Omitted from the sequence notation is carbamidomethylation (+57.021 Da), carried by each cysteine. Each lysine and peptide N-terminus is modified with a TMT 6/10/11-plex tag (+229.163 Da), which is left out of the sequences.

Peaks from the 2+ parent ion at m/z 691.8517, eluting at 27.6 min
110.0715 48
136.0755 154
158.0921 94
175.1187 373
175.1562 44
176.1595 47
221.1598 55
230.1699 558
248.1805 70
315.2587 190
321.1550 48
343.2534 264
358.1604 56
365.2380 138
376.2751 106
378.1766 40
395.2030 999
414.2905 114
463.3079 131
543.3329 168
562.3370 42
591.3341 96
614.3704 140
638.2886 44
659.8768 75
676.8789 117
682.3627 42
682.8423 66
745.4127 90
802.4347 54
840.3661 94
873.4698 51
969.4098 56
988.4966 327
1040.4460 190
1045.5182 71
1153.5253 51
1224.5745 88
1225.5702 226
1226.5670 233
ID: IAEAMGADGYR
Confidence: high
Modifications: only the fixed ones
Formula: C56[13C]4H96N15[15N]O19S
Error: +1.8 ppm
Matched intensity: 72%
Protein: Sulfoacetaldehyde acetyltransferase (xsc, A0ABX6NHX6)
Protein positions: 509-519
Order not fixed by the main ion series: none
Fragment matches:
175.1187 → y1
395.2030 → y3
638.2886 → y6
840.3661 → y8
969.4098 → y9
1040.4460 → y10
343.2534 → b1
414.2905 → b2
543.3329 → b3
614.3704 → b4
745.4127 → b5
802.4347 → b6
873.4698 → b7
988.4966 → b8
1045.5182 → b9
158.0921 → y1-NH3
321.1550 → y2-NH3
378.1766 → y3-NH3
315.2587 → a1
682.8423 → prec-H2O^2
136.0755 → Imm-Y
230.1699 → intact tag

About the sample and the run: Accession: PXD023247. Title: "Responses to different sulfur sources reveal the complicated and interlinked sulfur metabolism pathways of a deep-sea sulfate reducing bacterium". The sample was obtained from Oceanidesulfovibrio marinus. Conditions of this sample: run type: fraction series; strain: CS1; material: cells. Protease for the digest: trypsin. The spectra come from Q Exactive Plus, and fragmentation was by HCD.